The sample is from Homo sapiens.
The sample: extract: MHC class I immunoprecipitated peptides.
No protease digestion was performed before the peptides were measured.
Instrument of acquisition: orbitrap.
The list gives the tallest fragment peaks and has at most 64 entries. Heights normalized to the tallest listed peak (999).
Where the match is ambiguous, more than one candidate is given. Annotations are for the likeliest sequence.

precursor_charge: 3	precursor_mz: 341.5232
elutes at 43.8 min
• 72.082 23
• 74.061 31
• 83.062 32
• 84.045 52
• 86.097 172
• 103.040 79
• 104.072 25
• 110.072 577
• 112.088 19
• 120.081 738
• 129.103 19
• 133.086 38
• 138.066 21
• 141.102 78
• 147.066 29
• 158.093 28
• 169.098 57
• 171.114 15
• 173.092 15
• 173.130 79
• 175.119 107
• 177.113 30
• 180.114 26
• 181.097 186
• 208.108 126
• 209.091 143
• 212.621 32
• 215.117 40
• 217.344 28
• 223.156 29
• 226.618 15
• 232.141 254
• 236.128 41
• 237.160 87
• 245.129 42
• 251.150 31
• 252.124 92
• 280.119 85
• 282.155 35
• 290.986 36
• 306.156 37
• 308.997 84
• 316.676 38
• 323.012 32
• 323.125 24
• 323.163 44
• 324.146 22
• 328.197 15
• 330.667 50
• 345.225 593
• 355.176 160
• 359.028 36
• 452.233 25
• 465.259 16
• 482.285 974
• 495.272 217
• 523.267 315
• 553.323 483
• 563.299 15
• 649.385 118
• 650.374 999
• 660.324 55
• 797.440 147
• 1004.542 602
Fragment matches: imm(Q-NH3) = 84.045, imm(L/I) = 86.097, imm(H) = 110.072, imm(R-NH3) = 112.088, imm(F) = 120.081, PA-CO internal = 141.102, y_1-NH3+ = 158.093, PA internal = 169.098, IG internal = 171.114, y_1+ = 175.119, b_2-H2O+ = 208.108, b_2-NH3+ = 209.091, y_2-NH3+ = 215.117, HI-CO internal = 223.156, y_2+ = 232.141, PF internal = 245.129, HI internal = 251.150, PAH internal = 306.156, y_3-NH3+ = 328.197, b_6-H2O++ = 330.667, y_3+ = 345.225, b_3-H2O+ = 355.176, b_4-H2O+ = 452.233, y_4-NH3+ = 465.259, y_4+ = 482.285, b_5-H2O+ = 523.267, y_5+ = 553.323, y_6+ = 650.374, b_6-H2O+ = 660.324, y_7+ = 797.440
Best candidate: QPFPAHIGR, probability 99%
Modified residues: none | Molecular formula: C47H71N15O11 | Calculated mass: 1021.5457 Da | Mass error: +2.0 ppm | Matched intensity: 73% | Backbone bonds with an ion: 7 of 8 | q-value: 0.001 | Protein's organism: Homo sapiens | Order not fixed by the main ion series: Q1-P2